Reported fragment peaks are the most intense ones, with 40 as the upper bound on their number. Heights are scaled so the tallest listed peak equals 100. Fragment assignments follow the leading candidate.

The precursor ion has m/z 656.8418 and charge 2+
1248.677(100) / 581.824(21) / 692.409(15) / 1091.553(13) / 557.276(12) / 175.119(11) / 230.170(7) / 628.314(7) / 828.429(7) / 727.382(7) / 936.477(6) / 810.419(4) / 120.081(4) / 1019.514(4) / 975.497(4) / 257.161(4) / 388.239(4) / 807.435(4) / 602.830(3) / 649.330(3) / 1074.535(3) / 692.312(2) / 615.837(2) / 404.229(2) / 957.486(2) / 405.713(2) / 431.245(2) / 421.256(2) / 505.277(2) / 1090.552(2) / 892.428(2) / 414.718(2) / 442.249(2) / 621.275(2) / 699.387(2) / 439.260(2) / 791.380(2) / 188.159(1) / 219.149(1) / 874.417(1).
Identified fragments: y1 +R (175.119), y3 +FV (421.256), y6 +AVT (692.409), y7 +D (807.435), y8 +E (936.477), b3 +[TMT6plex]-M[Oxidation]ED (621.275), b4 +A (692.312), b5 +V (791.380), b6 +T (892.428), y2-NH3 (257.161), y4-NH3 (505.277), b2-CH4SO (442.249), b3-CH4SO (557.276), b4-CH4SO (628.314), b5-CH4SO (727.382), b6-CH4SO (828.429), b6-H2O (874.417), b7-CH4SO (975.497), imm F (120.081), cleaved tag (230.170)
Putative peptide: [TMT6plex]-M[Oxidation]EDAVTFVR
Probability: 0.99
Modifications: a TMT 6/10/11-plex tag on the N-terminus and oxidation on M1
Chemical formula: C54[13C]4H94N13[15N]O18S
Precursor mass error: -0.4 ppm
Share of listed intensity explained: 36%
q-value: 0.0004
Measured neutral mass: 1311.669 Da
Residues the ladder does not order: F7-V8

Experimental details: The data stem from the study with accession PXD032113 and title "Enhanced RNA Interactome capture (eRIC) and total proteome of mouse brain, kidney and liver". The sample analysed here came from Mus musculus. Sample details: strain: C57BL/6J; genotype: wild type. Proteins were digested with trypsin. Instrument = Orbitrap Fusion Lumos.